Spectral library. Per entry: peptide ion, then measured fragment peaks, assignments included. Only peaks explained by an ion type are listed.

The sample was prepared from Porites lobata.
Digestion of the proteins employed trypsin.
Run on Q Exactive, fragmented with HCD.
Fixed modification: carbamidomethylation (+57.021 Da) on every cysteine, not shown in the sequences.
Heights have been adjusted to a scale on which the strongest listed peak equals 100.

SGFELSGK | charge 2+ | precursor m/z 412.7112
60.045 34 a1
84.045 3 E-H2O immonium
84.081 13 K-NH3 immonium
86.097 73 L/I immonium
102.055 5 E immonium
117.066 19 a2
120.081 95 F immonium
129.102 100 y1-H2O
130.087 9 y1-NH3
145.061 19 b2
147.113 17 y1
173.129 14 internal-LS-CO
177.102 9 internal-GF-CO
186.124 4 y2-H2O
201.123 5 internal-LS
204.134 11 y2
205.097 5 internal-GF
249.123 8 internal-FE-CO
277.119 7 internal-FE
291.166 20 y3
292.129 5 b3
334.140 2 internal-GFE
340.684 4 y6^2+
404.250 19 y4
515.282 5 y5-H2O
533.293 15 y5
680.363 7 y6
737.383 4 y7
P(correct): 99%